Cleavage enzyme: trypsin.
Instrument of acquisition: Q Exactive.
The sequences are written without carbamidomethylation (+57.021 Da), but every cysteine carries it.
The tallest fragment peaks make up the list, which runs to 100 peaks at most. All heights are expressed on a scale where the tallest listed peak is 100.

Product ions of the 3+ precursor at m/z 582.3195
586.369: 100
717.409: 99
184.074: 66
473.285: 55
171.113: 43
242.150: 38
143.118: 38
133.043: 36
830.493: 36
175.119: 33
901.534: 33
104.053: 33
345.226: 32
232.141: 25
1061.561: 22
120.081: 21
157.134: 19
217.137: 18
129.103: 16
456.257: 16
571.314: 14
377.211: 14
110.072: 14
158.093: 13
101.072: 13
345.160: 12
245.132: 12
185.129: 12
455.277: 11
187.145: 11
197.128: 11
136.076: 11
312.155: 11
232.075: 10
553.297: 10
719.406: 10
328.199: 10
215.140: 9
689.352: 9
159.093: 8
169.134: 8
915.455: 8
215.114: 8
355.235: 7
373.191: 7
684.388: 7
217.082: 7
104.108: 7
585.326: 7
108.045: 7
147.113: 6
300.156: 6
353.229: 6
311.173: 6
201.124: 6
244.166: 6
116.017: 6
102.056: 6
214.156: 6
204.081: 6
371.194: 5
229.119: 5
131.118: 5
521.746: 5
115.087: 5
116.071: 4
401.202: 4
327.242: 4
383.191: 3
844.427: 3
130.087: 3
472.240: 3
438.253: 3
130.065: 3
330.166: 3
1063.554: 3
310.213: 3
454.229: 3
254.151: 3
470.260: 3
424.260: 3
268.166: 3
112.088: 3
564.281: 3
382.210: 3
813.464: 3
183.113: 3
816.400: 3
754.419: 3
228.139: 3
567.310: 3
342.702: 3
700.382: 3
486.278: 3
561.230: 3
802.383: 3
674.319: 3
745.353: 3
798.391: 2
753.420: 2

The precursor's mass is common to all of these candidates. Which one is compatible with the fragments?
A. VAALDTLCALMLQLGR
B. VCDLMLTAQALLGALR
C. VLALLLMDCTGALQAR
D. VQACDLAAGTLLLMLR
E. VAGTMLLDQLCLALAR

Option A. Matched b and y ions: 17 for A, 1 for B, 1 for C, 2 for D and 2 for E.

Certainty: almost certain
Labelled peaks:
586.369 y5+
717.409 y6+
473.285 y4+
171.113 b2+
242.150 b3+
143.118 a2+
133.043 imm. C(cam)
830.493 y7+
175.119 y1+
901.534 y8+
104.053 imm. M
345.226 y3+
232.141 y2+
1061.561 y9+
157.134 AL-CO internal
217.137 LM-CO internal
456.257 y4-NH3+
571.314 b6+
158.093 y1-NH3+
101.072 imm. Q
345.160 LCA internal
245.132 LM internal
185.129 AL internal
455.277 y4-H2O+
187.145 TL-CO internal
197.128 TL-H2O internal
312.155 LDT-H2O internal
232.075 CA internal
553.297 b6-H2O+
328.199 y3-NH3+
215.140 TL internal
915.455 b9+
215.114 y2-NH3+
355.235 b4+
373.191 MLQ internal
684.388 b7+
217.082 DT internal
300.156 ALD internal
201.124 LD-CO internal
214.156 a3+
204.081 CA-CO internal
371.194 AALD internal
229.119 LD internal
401.202 ALDT internal
327.242 a4+
844.427 b8+
330.166 LDT internal
470.260 b5+
112.088 imm. R-NH3
813.464 y7-NH3+
700.382 y6-NH3+
486.278 LMLQ internal